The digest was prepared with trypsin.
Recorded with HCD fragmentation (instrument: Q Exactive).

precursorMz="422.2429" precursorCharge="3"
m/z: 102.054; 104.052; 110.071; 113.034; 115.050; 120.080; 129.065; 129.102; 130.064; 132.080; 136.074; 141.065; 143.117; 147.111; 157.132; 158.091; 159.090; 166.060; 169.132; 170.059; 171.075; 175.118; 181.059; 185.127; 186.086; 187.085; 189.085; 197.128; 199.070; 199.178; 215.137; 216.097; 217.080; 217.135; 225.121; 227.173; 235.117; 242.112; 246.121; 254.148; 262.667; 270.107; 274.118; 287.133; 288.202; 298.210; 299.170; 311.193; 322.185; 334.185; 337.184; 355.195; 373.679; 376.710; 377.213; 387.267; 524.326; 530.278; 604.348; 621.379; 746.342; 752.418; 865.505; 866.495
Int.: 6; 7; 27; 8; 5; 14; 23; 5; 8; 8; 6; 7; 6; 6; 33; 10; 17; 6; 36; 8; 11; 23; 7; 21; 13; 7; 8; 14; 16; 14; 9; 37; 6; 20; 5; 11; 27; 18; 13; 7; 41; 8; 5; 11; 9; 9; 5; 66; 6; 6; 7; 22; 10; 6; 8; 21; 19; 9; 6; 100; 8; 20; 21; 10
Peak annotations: 175.118 y1, 288.202 y2, 387.267 y3, 524.326 y4, 262.667 y4++, 621.379 y5, 311.193 y5++, 752.418 y6, 376.710 y6++, 865.505 y7, 216.097 b2, 287.133 b3, 158.091 y1-NH3, 604.348 y5-NH3, 199.070 b2-NH3, 270.107 b3-NH3, 157.132 internal AI-CO, 185.127 internal AI, 186.086 internal NA, 199.178 internal IL-CO, 227.173 internal IL, 235.117 internal PH, 298.210 internal AIL, 299.170 internal NAI, 334.185 internal PHV, 104.052 Imm-M, 110.071 Imm-H
Proposed peptide: TNAILMPHVIR
Match confidence: 0.99
Mods: none | Elemental formula: C56H97N17O14S | Calculated monoisotopic mass: 1263.7122 Da | Mass error: -4.2 ppm | Neutral mass: 1263.707 Da | Order not shown by the fragments: T1-N2